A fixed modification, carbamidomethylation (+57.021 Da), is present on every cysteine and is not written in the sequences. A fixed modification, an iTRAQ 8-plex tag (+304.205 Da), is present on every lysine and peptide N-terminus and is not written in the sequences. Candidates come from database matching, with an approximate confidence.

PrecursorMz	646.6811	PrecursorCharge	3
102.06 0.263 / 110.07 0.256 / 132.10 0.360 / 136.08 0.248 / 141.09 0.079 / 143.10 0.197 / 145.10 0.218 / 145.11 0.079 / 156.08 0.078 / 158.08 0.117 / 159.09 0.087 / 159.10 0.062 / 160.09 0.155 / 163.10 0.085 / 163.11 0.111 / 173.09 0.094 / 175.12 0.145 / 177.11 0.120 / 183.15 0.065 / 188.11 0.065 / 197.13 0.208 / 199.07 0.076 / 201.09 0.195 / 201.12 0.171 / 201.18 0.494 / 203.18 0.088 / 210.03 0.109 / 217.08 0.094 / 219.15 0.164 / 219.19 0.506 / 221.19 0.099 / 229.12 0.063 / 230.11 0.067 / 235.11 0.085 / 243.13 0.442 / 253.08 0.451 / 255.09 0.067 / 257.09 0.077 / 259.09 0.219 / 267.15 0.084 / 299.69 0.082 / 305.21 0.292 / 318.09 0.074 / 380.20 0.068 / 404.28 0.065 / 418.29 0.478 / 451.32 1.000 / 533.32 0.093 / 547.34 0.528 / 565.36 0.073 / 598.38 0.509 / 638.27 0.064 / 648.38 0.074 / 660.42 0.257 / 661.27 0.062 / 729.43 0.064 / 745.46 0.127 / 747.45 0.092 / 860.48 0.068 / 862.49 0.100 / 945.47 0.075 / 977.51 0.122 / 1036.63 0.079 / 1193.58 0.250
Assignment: IEISDDTDFFK (99%)
Molecular formula: C74[13C]14H136N18[15N]2O28
Calculated monoisotopic mass: 1937.0243 Da
Matched intensity: 38%
Cleavages seen: 10 of 10
Source protein: 10-formyltetrahydrofolate dehydrogenase (C7M84_014802, A0A3R7PD39)
Residues: 351-361
Order taken from the database: none
Assignments:
102.06  imm(E)
299.69  y2^2
305.21  tag ion
318.09  internal SDD
418.29  b1
451.32  y1
547.34  b2
598.38  y2
660.42  b3
729.43  b4-18
745.46  y3
747.45  b4
860.48  y4
862.49  b5
977.51  b6
1193.58  b8

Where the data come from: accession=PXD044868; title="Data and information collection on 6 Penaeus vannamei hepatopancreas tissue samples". The biological source of the sample is Penaeus vannamei. Protease: trypsin. The spectra were recorded on Q Exactive HF.